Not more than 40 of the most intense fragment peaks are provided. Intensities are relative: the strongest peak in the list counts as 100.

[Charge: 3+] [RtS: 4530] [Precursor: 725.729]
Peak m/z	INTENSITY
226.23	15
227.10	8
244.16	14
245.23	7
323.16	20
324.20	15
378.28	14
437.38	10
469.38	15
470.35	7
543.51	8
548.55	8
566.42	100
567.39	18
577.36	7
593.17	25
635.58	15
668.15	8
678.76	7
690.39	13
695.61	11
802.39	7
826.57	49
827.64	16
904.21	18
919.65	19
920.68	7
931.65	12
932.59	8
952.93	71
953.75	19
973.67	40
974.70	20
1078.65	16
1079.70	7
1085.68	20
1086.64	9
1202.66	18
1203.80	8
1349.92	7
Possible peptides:
1. C[+71.0371]PPPELPGGPSVFIFPPKPK (tentative)
Marked peaks: 226.23 y2-H2O; 244.16 y2 or a2; 469.38 y4; 543.51 b11-H2O++; 548.55 y5-H2O; 566.42 y5; 567.39 y5 isotope; 577.36 b5-H2O; 635.58 y18+++; 668.15 y19+++; 690.39 b6-H2O; 826.57 y7; 827.64 y7 isotope; 904.21 y17++; 952.93 y18++; 973.67 y8; 974.70 y8 isotope; 1202.66 b12; 1203.80 b12 isotope

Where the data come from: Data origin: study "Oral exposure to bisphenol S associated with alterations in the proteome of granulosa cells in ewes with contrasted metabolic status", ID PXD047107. Species of origin: Ovis aries. Conditions of this sample: strain: Ile-de-France; material: granulosa cells from preovulatory follicles; fraction: gel band 2. The protease used was trypsin. The peptides were measured on LTQ Orbitrap Velos. Fragment masses are of low resolution, good to about 0.5 m/z.